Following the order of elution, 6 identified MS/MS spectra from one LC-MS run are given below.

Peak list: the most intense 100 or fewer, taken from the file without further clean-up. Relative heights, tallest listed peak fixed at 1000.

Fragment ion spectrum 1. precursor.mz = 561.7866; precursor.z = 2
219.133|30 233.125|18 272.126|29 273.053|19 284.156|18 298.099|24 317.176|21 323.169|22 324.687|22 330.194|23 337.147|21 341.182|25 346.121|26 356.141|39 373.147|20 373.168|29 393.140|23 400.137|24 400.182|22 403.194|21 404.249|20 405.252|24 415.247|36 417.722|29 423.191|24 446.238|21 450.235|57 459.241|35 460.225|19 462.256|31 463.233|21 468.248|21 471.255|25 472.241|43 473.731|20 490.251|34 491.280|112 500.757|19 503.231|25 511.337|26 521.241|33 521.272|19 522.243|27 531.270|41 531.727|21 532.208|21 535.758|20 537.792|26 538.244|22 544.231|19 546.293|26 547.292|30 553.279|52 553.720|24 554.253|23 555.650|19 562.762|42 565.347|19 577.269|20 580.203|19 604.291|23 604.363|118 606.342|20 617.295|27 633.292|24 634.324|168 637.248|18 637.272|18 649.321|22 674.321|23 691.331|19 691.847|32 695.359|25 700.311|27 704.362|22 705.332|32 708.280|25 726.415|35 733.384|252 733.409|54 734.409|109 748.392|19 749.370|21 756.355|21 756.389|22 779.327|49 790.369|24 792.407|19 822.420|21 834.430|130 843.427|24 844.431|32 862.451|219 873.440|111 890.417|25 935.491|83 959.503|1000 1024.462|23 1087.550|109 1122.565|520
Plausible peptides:
1) YPEEISSGLK 99%
Mods: none; From protein: Histone transcription regulator 3 (HIR3, P47171)
Marked peaks: 404.249 is y4, 491.280 is y5, 604.363 is y6, 733.409 is y7, 862.451 is y8, 959.503 is y9, 844.431 is y8-H2O, 471.255 is y9-H2O²⁺, 233.125 is a2, 553.279 is p-NH3²⁺, 1122.565 is p, 356.141 is int. PEE
Further peaks fit a co-eluting peptide: STTTVLDMQK (2+), giving 490.251 is b5, 521.241 is y4, 634.324 is y5, 935.491 is y8

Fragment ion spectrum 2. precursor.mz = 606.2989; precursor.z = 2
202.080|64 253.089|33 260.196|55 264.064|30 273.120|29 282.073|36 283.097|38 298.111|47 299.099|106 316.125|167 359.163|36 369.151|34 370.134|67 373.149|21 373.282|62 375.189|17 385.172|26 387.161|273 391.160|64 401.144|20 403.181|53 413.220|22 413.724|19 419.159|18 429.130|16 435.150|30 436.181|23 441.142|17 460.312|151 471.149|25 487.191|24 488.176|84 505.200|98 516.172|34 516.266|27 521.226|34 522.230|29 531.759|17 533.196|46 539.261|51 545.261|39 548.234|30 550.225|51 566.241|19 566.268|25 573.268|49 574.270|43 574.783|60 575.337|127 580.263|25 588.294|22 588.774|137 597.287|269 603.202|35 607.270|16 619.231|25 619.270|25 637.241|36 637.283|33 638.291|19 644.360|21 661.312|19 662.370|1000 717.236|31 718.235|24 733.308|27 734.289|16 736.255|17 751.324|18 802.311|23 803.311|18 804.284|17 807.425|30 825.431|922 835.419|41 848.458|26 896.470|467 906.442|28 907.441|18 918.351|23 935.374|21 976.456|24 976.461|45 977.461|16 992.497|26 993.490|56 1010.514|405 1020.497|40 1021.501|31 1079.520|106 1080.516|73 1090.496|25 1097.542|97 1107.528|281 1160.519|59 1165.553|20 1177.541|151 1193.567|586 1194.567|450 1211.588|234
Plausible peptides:
1) NSNAYSDSLLK 99%
Mods: none; From protein: Protein IVY1 (IVY1, Q04934)
Marked peaks: 260.196 is y2, 373.282 is y3, 460.312 is y4, 575.337 is y5, 662.370 is y6, 825.431 is y7, 413.220 is y7²⁺, 896.470 is y8, 1010.514 is y9, 1097.542 is y10, 202.080 is b2, 316.125 is b3, 387.161 is b4, 550.225 is b5, 644.360 is y6-H2O, 807.425 is y7-H2O, 992.497 is y9-H2O, 993.490 is y9-NH3, 298.111 is b3-H2O, 299.099 is b3-NH3, 369.151 is b4-H2O, 370.134 is b4-NH3, 533.196 is b5-NH3, 935.374 is b9-NH3, 359.163 is a4, 522.230 is a5, 597.287 is p-H2O²⁺, 1211.588 is p, 273.120 is int. SNA, 403.181 is int. SDSL, 436.181 is int. SNAY, 413.724 is y7²⁺ 13C

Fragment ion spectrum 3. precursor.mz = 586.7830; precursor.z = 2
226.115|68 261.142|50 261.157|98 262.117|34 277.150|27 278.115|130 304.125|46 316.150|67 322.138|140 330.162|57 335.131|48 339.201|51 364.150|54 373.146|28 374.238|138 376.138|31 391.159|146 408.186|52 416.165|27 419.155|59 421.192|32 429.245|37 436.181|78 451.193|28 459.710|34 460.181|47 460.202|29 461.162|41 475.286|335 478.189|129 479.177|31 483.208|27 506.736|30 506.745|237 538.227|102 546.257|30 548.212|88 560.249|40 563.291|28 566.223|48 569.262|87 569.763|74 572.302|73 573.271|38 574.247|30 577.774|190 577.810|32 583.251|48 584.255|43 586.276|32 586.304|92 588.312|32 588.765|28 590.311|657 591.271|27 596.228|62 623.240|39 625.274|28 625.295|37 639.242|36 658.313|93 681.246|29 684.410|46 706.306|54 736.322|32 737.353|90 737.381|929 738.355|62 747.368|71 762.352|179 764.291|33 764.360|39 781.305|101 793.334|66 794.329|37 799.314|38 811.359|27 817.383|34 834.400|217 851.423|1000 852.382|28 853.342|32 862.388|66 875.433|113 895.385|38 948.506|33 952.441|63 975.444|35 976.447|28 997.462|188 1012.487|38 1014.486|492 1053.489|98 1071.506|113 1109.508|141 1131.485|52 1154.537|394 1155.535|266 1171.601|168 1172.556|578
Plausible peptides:
1) TGYNFDTLNK 99%
Mods: none; From protein: GTP-binding protein YPT10 (YPT10, P38146)
Marked peaks: 261.157 is y2, 374.238 is y3, 475.286 is y4, 590.311 is y5, 737.381 is y6, 851.423 is y7, 1014.486 is y8, 1071.506 is y9, 322.138 is b3, 436.181 is b4, 583.251 is b5, 572.302 is y5-H2O, 834.400 is y7-NH3, 997.462 is y8-NH3, 1053.489 is y9-H2O, 304.125 is b3-H2O, 419.155 is b4-NH3, 566.223 is b5-NH3, 681.246 is b6-NH3, 781.305 is b7-H2O, 895.385 is b8-NH3, 408.186 is a4, 577.774 is p-H2O²⁺, 1172.556 is p, 262.117 is int. NF, 278.115 is int. YN, 330.162 is int. DTL, 335.131 is int. GYN, 364.150 is int. FDT, 478.189 is int. NFDT

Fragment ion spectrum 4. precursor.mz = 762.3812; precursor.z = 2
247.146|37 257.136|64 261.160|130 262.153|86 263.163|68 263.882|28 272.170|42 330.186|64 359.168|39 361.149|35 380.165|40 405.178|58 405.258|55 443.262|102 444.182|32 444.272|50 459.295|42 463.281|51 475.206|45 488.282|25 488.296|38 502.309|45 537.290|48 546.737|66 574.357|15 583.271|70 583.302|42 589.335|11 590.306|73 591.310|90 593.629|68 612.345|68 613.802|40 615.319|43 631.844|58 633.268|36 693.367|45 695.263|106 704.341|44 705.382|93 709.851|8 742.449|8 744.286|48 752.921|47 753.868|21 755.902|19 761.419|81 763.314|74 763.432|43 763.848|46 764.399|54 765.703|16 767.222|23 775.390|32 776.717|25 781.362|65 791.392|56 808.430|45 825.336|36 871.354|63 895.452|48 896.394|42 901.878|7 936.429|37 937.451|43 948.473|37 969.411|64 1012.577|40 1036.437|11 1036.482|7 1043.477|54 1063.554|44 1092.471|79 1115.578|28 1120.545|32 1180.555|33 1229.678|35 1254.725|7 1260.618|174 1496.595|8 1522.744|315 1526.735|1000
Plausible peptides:
1) VFLQTC[+57.0215]EELWAK 90%
Mods: carbamidomethylation on C6; From protein: GPI ethanolamine phosphate transferase 3 (GPI13, Q07830)
Marked peaks: 775.390 is y6, 1036.482 is y8, 247.146 is b2, 488.282 is b4, 589.335 is b5, 1120.545 is b9, 1260.618 is y10-NH3, 704.341 is y11-NH3²⁺, 753.868 is p-NH3²⁺

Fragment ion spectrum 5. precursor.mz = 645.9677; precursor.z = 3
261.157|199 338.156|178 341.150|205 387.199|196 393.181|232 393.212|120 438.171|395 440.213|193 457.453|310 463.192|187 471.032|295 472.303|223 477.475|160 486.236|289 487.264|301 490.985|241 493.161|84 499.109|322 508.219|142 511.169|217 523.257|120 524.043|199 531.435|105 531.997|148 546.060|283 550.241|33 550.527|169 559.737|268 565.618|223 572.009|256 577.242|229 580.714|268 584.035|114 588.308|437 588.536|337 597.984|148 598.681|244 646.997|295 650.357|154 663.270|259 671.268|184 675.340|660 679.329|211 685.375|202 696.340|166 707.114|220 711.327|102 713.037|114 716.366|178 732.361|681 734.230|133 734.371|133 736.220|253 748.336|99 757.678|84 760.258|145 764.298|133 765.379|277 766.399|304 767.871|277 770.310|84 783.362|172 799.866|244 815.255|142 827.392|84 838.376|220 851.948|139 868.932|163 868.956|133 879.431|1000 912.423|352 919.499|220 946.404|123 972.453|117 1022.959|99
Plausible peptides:
1) LSSFDFSC[+57.0215]IFGSTTNPR 90%
Mods: carbamidomethylation on C8; From protein: Protein MON2 (MON2, P48563)
Marked peaks: 487.264 is y4, 588.308 is y5, 675.340 is y6, 732.361 is y7, 879.431 is y8, 440.213 is y8²⁺, 550.241 is b5, 508.219 is int. FSC[+57.0215]I

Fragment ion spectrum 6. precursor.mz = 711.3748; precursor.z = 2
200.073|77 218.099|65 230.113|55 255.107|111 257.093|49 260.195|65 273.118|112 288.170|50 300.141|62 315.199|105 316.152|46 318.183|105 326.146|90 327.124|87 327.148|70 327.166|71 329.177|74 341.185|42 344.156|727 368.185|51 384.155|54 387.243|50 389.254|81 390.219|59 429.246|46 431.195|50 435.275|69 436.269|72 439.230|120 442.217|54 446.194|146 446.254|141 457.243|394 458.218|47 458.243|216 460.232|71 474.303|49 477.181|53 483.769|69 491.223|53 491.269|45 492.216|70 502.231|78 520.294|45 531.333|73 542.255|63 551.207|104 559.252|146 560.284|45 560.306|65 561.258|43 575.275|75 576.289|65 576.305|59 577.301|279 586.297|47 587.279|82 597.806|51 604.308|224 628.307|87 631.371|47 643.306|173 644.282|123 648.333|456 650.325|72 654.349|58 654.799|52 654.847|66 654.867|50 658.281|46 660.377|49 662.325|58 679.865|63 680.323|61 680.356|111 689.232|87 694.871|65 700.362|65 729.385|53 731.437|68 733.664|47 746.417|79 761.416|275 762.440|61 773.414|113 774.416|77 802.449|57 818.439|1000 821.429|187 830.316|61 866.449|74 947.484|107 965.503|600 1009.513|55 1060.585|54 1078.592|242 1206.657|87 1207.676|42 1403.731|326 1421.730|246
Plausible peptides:
1) NTGALFGIAMDALK 99%
Mods: none; From protein: Putative zinc metalloproteinase YIL108W (YIL108W, P40483)
Marked peaks: 260.195 is y2, 446.254 is y4, 577.301 is y5, 648.333 is y6, 761.416 is y7, 818.439 is y8, 965.503 is y9, 1078.592 is y10, 1206.657 is y12, 654.349 is y13²⁺, 273.118 is b3, 344.156 is b4, 457.243 is b5, 604.308 is b6, 560.284 is y5-NH3, 947.484 is y9-H2O, 1060.585 is y10-H2O, 255.107 is b3-H2O, 326.146 is b4-H2O, 327.124 is b4-NH3, 439.230 is b5-H2O, 586.297 is b6-H2O, 587.279 is b6-NH3, 643.306 is b7-H2O, 429.246 is a5, 1421.730 is p, 230.113 is int. TGA, 431.195 is int. IAMD, 458.243 is b5 13C, 654.847 is y13²⁺ 13C

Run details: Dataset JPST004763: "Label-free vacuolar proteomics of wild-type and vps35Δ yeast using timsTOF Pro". The sample originates from Saccharomyces cerevisiae. Protein digestion was performed with trypsin. The mass spectrometer used for acquisition was timsTOF Pro.